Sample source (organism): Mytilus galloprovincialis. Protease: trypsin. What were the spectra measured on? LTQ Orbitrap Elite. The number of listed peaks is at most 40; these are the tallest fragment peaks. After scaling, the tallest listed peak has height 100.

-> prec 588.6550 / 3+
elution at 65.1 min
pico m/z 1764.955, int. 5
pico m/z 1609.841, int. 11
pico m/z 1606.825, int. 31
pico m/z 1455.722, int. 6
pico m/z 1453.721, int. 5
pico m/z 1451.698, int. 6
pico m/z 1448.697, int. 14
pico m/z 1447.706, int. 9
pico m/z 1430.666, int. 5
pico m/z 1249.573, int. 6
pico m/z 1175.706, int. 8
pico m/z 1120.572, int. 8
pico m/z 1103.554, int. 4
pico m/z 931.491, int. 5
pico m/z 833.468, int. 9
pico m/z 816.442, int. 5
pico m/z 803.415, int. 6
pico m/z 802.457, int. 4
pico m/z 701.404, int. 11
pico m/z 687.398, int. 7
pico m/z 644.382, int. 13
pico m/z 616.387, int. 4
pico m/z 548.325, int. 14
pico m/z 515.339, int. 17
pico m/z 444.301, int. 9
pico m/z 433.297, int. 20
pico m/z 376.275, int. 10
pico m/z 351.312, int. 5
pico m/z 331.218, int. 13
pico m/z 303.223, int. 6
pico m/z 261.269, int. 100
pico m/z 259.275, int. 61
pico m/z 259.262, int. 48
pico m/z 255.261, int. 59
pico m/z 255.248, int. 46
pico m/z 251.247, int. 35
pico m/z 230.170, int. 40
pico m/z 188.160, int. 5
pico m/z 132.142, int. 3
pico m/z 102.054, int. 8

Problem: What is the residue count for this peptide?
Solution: 12 amino acid residues.

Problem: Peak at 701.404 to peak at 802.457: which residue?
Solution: The interval measures 101.053 and matches threonine (T), residue mass 101.048.

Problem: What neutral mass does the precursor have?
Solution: The value is 1762.943 Da, the product of (m/z − 1.00728) and 3.

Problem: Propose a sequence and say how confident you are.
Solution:
1) [TMT6plex]-TLAEGTEERDGK[TMT6plex] - confident, 99%

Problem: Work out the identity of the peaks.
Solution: 102.054 (immonium E), 230.170 (tag ion), 303.223 (a_1), 331.218 (b_1), 376.275 (y_1), 433.297 (y_2), 444.301 (b_2), 515.339 (b_3), 548.325 (y_3), 616.387 (a_4), 644.382 (b_4), 687.398 (y_4-NH3), 701.404 (b_5), 802.457 (b_6), 816.442 (y_5-NH3), 833.468 (y_5), 931.491 (b_7), 1103.554 (y_8-NH3), 1120.572 (y_8)

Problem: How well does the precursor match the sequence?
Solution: Calculation gives m/z 588.6562, hence an error of -2.0 ppm.